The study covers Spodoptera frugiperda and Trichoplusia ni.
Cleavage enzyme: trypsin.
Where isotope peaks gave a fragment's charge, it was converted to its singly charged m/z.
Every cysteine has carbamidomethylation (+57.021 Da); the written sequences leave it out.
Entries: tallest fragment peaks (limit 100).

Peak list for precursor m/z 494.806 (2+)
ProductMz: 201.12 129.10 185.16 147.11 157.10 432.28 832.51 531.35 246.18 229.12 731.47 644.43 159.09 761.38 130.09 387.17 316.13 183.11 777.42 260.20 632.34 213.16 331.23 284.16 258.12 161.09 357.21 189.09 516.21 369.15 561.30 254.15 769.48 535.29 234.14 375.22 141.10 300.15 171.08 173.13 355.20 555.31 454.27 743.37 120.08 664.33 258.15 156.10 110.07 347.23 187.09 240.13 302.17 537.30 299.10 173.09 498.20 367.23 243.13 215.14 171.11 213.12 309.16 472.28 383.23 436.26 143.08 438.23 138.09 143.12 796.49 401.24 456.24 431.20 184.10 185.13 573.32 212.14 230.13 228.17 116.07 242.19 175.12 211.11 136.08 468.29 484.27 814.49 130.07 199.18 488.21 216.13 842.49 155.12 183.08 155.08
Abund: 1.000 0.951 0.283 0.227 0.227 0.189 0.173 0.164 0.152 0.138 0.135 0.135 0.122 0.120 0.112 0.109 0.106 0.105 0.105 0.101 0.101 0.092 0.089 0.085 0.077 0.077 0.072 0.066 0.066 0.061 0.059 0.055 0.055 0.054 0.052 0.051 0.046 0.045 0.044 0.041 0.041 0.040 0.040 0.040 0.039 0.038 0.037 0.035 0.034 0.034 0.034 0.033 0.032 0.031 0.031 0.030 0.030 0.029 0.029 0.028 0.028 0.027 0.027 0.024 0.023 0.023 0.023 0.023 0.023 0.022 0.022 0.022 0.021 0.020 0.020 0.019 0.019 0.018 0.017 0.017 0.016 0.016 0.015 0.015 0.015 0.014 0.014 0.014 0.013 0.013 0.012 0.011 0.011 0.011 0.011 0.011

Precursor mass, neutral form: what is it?
Subtract 1.00728 from the m/z and multiply the result by 2: 987.597 Da.

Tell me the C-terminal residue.
Lysine, symbol K.

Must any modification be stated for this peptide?
No modification to report.

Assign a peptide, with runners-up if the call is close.
GVTSLVTALK
Confidence in the match: 99%

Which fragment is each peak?
129.10 a2, 130.09 y1-NH3, 147.11 y1, 157.10 b2, 240.13 b3-H2O, 242.19 y2-H2O, 258.15 b3, 260.20 y2, 284.16 int TSL-H2O, 302.17 int TSL, 331.23 y3, 401.24 int VTSL, 432.28 y4, 531.35 y5, 644.43 y6, 731.47 y7, 832.51 y8, 842.49 b9

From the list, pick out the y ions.
y1, y2, y3, y4, y5, y6, y7 and y8.

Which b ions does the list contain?
b2, b3 and b9.